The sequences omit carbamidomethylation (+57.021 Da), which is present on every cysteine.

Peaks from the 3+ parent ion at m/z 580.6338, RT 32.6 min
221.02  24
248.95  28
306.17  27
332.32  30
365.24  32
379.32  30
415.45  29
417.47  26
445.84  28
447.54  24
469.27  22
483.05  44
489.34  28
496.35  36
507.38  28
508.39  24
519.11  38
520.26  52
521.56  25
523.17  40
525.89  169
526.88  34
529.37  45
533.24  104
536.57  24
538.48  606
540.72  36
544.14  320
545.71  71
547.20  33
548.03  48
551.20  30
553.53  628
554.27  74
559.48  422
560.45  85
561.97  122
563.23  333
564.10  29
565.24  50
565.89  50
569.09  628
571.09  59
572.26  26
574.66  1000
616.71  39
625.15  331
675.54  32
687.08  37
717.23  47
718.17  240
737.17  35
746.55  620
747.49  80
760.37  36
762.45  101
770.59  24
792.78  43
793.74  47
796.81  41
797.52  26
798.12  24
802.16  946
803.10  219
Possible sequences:
1) M[+15.9949]TGWTGTNLSWTLKK (very strong, 99%)
Calculated mass: 1738.8712 Da; Mass error: +4.8 ppm; Protein: Oligopeptide ABC transporter, substrate binding protein (oppA, F9UN51); Residues: 214-228; Species: Lactiplantibacillus plantarum; Residues whose order the peaks leave open: M1-T2, T5-L9, T12-K15
Explained peaks: y(4) 489.34, y(5) 675.54, y(6) 762.45, y(11)^2 625.15, y(12)^2 718.17, y(13)^2 746.55, b(2) 248.95, b(3) 306.17, b(10)^2 533.24

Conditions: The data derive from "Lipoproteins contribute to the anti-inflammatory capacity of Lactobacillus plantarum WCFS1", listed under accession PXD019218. The analysed material came from Lactiplantibacillus plantarum WCFS1. The sample: strain: WCFS1; material: culture supernatant proteins; medium: chemically defined medium; extract: TCA precipitation, SDS-PAGE gel slices; genotype: wild type; fraction: gel slice 1. Peptides were generated by digestion with trypsin. MS2 spectra: CID, acquired on LTQ Orbitrap. Fragment tolerance: 0.5 m/z.